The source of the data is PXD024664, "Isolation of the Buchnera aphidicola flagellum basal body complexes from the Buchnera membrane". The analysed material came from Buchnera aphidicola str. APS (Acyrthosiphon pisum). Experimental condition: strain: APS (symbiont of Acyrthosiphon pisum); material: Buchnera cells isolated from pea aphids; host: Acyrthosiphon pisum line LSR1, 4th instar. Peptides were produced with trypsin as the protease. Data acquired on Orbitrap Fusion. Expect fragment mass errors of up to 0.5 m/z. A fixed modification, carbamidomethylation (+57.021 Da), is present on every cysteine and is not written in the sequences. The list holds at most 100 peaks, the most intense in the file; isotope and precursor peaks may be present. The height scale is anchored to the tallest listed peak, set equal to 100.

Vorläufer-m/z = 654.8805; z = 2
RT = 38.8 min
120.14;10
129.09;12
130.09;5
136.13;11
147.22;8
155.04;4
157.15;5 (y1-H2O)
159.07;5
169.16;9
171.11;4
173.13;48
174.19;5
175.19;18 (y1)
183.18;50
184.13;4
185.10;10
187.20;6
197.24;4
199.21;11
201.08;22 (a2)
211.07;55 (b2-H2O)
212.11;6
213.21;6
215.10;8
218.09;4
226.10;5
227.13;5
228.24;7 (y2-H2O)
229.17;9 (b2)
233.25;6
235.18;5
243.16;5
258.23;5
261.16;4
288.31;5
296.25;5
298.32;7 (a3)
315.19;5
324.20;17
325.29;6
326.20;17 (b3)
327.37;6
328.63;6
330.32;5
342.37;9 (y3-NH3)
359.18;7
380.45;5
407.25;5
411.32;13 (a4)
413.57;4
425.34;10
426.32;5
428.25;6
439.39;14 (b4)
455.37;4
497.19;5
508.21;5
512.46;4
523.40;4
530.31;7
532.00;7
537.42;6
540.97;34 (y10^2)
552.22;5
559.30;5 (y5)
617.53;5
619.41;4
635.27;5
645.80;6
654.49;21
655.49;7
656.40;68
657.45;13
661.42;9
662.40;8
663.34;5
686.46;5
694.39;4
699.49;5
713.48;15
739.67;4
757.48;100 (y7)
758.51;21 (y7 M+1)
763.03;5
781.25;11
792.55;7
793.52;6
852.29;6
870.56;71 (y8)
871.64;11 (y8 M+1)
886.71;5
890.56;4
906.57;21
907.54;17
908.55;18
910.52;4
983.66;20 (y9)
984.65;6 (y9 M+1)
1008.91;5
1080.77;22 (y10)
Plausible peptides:
  IDPLITPAELAR	0.99
Formula: C59H101N15O18; Theoretical neutral mass: 1307.7449 Da; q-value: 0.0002; Precursor neutral mass: 1307.746 Da